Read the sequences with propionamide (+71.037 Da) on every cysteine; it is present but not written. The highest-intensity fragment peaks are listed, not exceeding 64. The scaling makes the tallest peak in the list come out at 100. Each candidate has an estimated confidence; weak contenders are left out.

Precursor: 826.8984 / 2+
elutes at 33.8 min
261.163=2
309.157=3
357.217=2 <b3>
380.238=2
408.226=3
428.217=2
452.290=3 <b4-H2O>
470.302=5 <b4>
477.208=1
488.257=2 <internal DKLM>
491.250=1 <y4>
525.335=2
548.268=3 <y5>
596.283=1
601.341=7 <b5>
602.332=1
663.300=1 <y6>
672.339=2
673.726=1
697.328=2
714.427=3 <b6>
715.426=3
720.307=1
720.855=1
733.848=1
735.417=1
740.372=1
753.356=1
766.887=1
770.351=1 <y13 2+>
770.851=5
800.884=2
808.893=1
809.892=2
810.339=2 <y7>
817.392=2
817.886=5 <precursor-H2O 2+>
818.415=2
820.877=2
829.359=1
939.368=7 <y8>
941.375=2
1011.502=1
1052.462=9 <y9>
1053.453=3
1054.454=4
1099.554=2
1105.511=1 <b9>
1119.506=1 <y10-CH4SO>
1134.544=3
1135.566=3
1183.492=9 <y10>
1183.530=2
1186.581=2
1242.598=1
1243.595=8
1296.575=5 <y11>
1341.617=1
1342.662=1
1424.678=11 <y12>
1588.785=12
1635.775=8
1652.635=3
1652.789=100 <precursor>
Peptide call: IDKLMIEM(ox)DGTENK (confidence 99%)
Molecular formula: C68H117N17O26S2; Mass error: +1.5 ppm; Cleavages seen: 10 of 13; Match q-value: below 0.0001; Protein match: Alpha-enolase (ENO1, P06733); Residues: 90-103; Order not fixed by the main ion series: T11-K14

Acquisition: Derived from Homo sapiens. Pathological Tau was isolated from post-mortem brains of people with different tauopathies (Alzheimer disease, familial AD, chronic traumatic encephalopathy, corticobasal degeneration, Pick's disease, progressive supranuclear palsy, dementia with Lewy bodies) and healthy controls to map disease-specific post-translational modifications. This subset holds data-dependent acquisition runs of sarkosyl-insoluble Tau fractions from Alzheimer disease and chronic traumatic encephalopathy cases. Conditions of this sample: material: cerebral cortex; clinical group: Alzheimer disease; extract: sarkosyl-insoluble fraction. Digest: trypsin. Which instrument? timsTOF Pro.